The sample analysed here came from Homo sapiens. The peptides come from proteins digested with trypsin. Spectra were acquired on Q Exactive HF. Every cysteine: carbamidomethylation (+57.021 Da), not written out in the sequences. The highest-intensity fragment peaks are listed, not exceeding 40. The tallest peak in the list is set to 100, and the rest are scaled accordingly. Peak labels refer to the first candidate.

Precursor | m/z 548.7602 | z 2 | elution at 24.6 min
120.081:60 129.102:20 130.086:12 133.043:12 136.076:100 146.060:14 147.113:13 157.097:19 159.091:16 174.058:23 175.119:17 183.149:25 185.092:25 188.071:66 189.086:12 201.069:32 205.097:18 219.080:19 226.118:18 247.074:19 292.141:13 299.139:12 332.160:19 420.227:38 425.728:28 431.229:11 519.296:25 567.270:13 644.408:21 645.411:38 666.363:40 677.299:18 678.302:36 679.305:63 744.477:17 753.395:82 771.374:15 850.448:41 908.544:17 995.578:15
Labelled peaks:
147.113 → y1 +K
420.227 → y3 +CL
519.296 → y4 +V
666.363 → y5 +F
753.395 → y6 +S
850.448 → y7 +P
425.728 → y7++
247.074 → b2 +MD
677.299 → b6
129.102 → y1-H2O
130.086 → y1-NH3
219.080 → a2
332.160 → int. PSF
431.229 → int. PSFV
120.081 → F immonium
133.043 → C(cam) immonium
Peptide: MDPSFVCLK, almost certain, 99%
Molecular formula: C48H77N11O14S2; Precursor error: -3.1 ppm; Backbone bonds with an ion: 6 of 8; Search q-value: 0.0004; Source protein: Prosaposin (PSAP, P07602); Taxon: Homo sapiens; Neutral mass: 1095.506 Da